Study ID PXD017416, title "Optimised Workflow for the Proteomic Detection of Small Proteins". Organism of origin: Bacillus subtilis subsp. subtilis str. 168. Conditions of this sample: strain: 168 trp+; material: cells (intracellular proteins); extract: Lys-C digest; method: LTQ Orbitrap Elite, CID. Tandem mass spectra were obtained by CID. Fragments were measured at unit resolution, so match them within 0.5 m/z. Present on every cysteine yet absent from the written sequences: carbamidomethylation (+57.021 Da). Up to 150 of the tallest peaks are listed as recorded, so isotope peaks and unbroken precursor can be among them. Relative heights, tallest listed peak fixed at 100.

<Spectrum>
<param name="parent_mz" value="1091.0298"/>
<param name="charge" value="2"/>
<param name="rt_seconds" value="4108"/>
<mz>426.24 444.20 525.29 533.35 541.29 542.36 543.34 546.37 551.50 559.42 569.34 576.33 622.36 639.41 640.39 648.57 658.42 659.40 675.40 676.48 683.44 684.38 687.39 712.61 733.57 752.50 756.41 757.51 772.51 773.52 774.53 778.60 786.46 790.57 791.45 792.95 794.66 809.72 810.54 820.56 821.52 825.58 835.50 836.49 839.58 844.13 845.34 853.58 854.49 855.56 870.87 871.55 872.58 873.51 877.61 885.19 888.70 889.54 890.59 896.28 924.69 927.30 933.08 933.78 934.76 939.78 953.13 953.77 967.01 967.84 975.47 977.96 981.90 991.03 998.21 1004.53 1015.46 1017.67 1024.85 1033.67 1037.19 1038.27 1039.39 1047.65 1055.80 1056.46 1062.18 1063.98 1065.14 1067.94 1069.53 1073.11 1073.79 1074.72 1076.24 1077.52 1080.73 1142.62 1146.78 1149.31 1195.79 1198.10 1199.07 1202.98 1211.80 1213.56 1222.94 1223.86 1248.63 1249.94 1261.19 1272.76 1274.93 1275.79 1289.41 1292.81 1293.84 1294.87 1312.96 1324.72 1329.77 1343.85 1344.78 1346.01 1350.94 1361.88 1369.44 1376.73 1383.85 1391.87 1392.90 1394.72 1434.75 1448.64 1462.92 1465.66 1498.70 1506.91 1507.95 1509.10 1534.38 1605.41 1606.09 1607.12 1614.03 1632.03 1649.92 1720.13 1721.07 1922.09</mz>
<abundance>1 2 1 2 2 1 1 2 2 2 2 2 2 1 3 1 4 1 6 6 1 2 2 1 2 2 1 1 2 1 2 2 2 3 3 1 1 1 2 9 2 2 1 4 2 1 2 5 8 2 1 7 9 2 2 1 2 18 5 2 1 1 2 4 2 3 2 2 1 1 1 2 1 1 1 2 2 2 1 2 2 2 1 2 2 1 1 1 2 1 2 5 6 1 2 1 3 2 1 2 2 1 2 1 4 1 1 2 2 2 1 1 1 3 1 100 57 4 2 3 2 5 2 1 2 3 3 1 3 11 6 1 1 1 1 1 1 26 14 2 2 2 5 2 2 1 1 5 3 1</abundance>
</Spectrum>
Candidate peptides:
1. DSTSANVDVPDFLSSLTGDIK	99%
Mods: none
Chemical formula: C93H149N23O37
Monoisotopic mass: 2180.0485 Da
Precursor mass error: -1.6 ppm
Intensity explained: 60%
Bonds covered: 12 of 20
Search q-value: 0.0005
Protein match: Glutamyl-tRNA(Gln) amidotransferase subunit A (gatA, O06491)
Residues: 237-257
Termini: one end was not made by the enzyme
Stretches of unproven order: S2-T3, S4-A5, S15-K21
Assigned peaks:
mz,ion
658.42,b7-NH3
659.40,b7-NH3 isotope
675.40,b7
733.57,y7
790.57,b8
820.56,y8
821.52,y8 isotope
871.55,b9-H2O
872.58,b9-NH3
873.51,b9-NH3 isotope
889.54,b9
890.59,b9 isotope
933.78,y9
934.76,y9 isotope
939.78,y18(2+)
1033.67,y20(2+)
1080.73,y10
1195.79,y11
1248.63,b12
1275.79,y12-NH3
1292.81,y12
1293.84,y12 isotope
1343.85,b13-H2O
1361.88,b13
1391.87,y13
1392.90,y13 isotope
1506.91,y14
1507.95,y14 isotope
1606.09,y15
1607.12,y15 isotope
1720.13,y16
1721.07,y16 isotope